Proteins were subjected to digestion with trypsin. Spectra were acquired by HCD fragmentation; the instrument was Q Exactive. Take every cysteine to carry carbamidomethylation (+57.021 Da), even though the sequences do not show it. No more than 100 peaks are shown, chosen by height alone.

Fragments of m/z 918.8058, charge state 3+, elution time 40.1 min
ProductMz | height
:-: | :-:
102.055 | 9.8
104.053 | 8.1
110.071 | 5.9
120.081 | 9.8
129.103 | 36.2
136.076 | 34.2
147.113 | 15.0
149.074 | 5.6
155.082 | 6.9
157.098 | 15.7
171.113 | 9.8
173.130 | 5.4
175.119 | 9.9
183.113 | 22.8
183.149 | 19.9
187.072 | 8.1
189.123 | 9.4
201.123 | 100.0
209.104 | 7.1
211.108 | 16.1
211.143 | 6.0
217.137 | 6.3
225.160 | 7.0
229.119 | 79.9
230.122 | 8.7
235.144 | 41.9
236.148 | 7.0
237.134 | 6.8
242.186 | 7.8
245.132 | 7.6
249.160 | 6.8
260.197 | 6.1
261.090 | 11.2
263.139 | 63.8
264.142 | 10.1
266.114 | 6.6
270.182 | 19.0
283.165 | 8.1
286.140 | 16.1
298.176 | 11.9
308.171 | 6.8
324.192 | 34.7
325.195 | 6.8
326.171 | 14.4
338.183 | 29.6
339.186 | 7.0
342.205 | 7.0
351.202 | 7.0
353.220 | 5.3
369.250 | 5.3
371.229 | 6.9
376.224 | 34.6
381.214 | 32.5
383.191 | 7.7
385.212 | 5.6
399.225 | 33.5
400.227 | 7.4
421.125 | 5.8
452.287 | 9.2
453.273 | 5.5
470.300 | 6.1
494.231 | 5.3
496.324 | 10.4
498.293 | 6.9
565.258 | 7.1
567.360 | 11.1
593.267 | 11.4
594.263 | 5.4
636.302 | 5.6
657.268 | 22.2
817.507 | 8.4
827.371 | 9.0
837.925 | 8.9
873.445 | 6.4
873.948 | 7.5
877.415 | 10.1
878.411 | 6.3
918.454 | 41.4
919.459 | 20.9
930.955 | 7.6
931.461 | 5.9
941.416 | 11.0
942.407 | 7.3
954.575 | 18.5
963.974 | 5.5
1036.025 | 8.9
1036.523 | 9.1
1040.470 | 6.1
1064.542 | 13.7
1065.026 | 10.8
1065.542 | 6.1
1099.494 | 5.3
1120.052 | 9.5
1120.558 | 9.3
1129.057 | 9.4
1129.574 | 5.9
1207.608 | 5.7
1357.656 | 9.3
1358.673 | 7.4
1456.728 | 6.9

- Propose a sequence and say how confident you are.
  - EVLGVEGPIDAAFVCQDHHIAHVIK, 99%

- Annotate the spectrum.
  102.055 a1 | 110.071 H immonium | 120.081 F immonium | 129.103 y1-H2O | 147.113 y1 | 155.082 internal GP | 157.098 internal GV | 171.113 internal LG | 183.149 internal PI-CO | 187.072 internal EG | 201.123 a2 | 209.104 internal AH | 211.108 b2-H2O | 211.143 internal PI | 229.119 b2 | 230.122 b2 iso1 | 237.134 internal HV | 242.186 y2-H2O | 260.197 y2 | 270.182 internal VLG | 286.140 internal GVE | 308.171 internal AHV | 324.192 b3-H2O | 325.195 b3-H2O iso1 | 326.171 internal PID | 342.205 b3 | 369.250 internal VLGV | 371.229 a4 | 381.214 b4-H2O | 383.191 internal VEGP | 399.225 b4 | 400.227 b4 iso1 | 470.300 a5 | 496.324 y4 | 498.293 b5 | 567.360 y5 | 817.507 y7 | 837.925 y14++ | 873.445 y15++ | 873.948 y15++ iso1 | 930.955 y16++ | 931.461 y16++ iso1 | 954.575 y8 | 1036.025 y18++ | 1036.523 y18++ iso1 | 1064.542 y19++ | 1120.052 y20-H2O++ | 1120.558 y20-H2O++ iso1 | 1129.057 y20++ | 1357.656 y11 | 1456.728 y12

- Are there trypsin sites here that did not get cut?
  None present.

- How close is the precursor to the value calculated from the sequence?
  Theoretical m/z = 918.8059, thus error = -0.1 ppm.